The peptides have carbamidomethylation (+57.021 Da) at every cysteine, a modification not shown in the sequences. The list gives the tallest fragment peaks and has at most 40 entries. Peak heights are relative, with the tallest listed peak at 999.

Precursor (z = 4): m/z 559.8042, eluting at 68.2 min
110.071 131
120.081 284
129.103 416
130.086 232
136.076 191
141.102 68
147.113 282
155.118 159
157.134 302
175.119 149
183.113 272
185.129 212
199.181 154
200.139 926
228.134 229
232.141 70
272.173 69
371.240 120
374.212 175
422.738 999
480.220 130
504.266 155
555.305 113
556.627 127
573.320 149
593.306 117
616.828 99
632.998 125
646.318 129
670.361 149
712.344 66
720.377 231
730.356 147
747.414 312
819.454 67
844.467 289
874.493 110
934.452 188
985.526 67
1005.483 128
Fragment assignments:
immonium H	110.071
y1-H2O	129.103
y1-NH3	130.086
y1	147.113
a2	200.139
b2	228.134
internal LDHN	480.220
y4	504.266
parent-H2O 4+	555.305
y14 3+	556.627
y10 2+	616.828
y17 3+	670.361
y7	874.493
y8-NH3	985.526
Proposed sequence: NLILDHNIATEQELKDIEK
Probability correct: 90%
Mods: none
Formula: C97H162N26O34
Calculated mass: 2235.1747 Da
Mass error: +5.8 ppm
Share of listed intensity explained: 38%
From protein: Pyruvate dehydrogenase E1 component subunit alpha (LOC101258551, A0A3Q7FWL2)
Protein positions: 323-341
Species: Solanum lycopersicum
Neutral mass: 2235.188 Da

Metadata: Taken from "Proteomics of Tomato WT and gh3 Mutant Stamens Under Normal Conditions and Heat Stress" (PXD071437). The sample was sourced from Solanum lycopersicum. Sample conditions: strain: Micro-Tom; material: stamens from 10 mm floral buds. Enzyme used for proteolysis: trypsin. The peptides were measured on Q Exactive.